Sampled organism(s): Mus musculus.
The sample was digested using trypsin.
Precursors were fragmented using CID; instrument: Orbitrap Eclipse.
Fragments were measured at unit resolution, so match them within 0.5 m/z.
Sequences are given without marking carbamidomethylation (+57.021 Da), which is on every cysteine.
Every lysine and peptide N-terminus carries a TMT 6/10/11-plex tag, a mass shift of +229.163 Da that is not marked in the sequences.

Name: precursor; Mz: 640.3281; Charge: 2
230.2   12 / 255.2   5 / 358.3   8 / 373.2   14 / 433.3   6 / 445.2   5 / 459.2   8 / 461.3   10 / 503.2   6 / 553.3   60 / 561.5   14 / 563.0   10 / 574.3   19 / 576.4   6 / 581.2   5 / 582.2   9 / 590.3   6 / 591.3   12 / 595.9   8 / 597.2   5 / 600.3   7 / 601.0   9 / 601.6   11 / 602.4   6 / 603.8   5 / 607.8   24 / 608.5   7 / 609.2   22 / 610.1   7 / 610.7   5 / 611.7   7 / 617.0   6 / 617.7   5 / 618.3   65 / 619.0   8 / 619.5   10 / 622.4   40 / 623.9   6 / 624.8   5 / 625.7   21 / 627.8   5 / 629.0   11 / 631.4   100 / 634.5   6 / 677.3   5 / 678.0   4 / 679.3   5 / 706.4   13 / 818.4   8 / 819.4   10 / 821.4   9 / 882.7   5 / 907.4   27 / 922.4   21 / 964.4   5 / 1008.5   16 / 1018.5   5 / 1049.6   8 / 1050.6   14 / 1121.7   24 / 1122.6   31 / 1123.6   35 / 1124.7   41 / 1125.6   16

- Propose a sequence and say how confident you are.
  QSMTTETPR (confidence 98%)

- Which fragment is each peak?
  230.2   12 [n/a] / 255.2   5 [y2-NH3] / 358.3   8 [b1] / 373.2   14 [y3] / 433.3   6 [n/a] / 445.2   5 [b2] / 459.2   8 [n/a] / 461.3   10 [n/a] / 503.2   6 [n/a] / 553.3   60 [n/a] / 561.5   14 [n/a] / 563.0   10 [n/a] / 574.3   19 [n/a] / 576.4   6 [b3] / 581.2   5 [n/a] / 582.2   9 [n/a] / 590.3   6 [n/a] / 591.3   12 [n/a] / 595.9   8 [n/a] / 597.2   5 [n/a] / 600.3   7 [n/a] / 601.0   9 [n/a] / 601.6   11 [n/a] / 602.4   6 [n/a] / 603.8   5 [n/a] / 607.8   24 [n/a] / 608.5   7 [n/a] / 609.2   22 [n/a] / 610.1   7 [n/a] / 610.7   5 [n/a] / 611.7   7 [n/a] / 617.0   6 [n/a] / 617.7   5 [n/a] / 618.3   65 [n/a] / 619.0   8 [n/a] / 619.5   10 [n/a] / 622.4   40 [n/a] / 623.9   6 [n/a] / 624.8   5 [n/a] / 625.7   21 [n/a] / 627.8   5 [n/a] / 629.0   11 [n/a] / 631.4   100 [parent-H2O^2+] / 634.5   6 [n/a] / 677.3   5 [b4] / 678.0   4 [n/a] / 679.3   5 [n/a] / 706.4   13 [n/a] / 818.4   8 [y7-NH3] / 819.4   10 [n/a] / 821.4   9 [n/a] / 882.7   5 [n/a] / 907.4   27 [b6] / 922.4   21 [y8] / 964.4   5 [n/a] / 1008.5   16 [b7] / 1018.5   5 [n/a] / 1049.6   8 [n/a] / 1050.6   14 [n/a] / 1121.7   24 [n/a] / 1122.6   31 [n/a] / 1123.6   35 [n/a] / 1124.7   41 [n/a] / 1125.6   16 [n/a]